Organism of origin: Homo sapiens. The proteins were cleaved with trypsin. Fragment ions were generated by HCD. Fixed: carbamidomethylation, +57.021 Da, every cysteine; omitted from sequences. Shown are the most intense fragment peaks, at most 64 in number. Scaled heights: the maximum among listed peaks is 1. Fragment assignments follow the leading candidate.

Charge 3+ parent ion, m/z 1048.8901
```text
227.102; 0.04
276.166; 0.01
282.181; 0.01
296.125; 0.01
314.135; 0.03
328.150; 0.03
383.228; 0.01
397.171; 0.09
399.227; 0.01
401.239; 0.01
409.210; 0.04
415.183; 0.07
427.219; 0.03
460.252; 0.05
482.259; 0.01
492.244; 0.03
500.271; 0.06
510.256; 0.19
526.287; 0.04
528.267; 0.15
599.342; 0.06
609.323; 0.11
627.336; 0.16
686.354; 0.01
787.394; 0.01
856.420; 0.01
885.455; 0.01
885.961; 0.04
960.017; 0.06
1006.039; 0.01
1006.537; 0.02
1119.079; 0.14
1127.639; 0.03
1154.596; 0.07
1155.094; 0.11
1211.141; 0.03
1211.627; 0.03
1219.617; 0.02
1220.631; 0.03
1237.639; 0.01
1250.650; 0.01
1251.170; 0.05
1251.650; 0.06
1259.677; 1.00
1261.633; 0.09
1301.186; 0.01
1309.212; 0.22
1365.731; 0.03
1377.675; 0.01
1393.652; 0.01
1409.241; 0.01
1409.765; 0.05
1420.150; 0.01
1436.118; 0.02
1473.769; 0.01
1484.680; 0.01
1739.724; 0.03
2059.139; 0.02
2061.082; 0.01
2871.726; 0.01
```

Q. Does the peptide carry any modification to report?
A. Modifications to report: none.

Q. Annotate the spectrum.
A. 460.252: y4; 686.354: y6 +PE; 787.394: y7 +T; 500.271: y9(2+) +LV; 885.455: y16(2+); 1006.039: y18(2+) +LQ; 1119.079: y20(2+) +PE; 1154.596: y21(2+) +A; 1211.141: y22(2+) +I; 1259.677: y23(2+) +P; 1309.212: y24(2+) +V; 1365.731: y25(2+) +I; 1409.241: y26(2+) +S; 1473.769: y27(2+) +E; 328.150: b3 +TPE; 415.183: b4 +S; 528.267: b5 +I; 627.336: b6 +V; 1250.650: y23-H2O(2+); 1251.170: y23-NH3(2+); 397.171: b4-H2O; 510.256: b5-H2O; 609.323: b6-H2O; 599.342: a6; 227.102: internal PE; 282.181: internal PIA; 296.125: internal PES-H2O; 314.135: internal PES; 427.219: internal PESI; 526.287: internal PESIV; 1006.537: y18(2+) iso1; 1155.094: y21(2+) iso1

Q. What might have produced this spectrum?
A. TPESIVPIAPELQPSTSRNQLVTPEPTSR
ID confidence: 99%
Next best: none in contention

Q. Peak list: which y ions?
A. y4, y6, y7, y9, y16, y18, y20, y21, y22, y23, y24, y25, y26 and y27.

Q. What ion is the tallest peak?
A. m/z 1259.677 is identified as y23(2+), representing the last 23 residues (PIAPELQPSTSRNQLVTPEPTSR), charge 2+.

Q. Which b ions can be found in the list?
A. b3, b4, b5 and b6.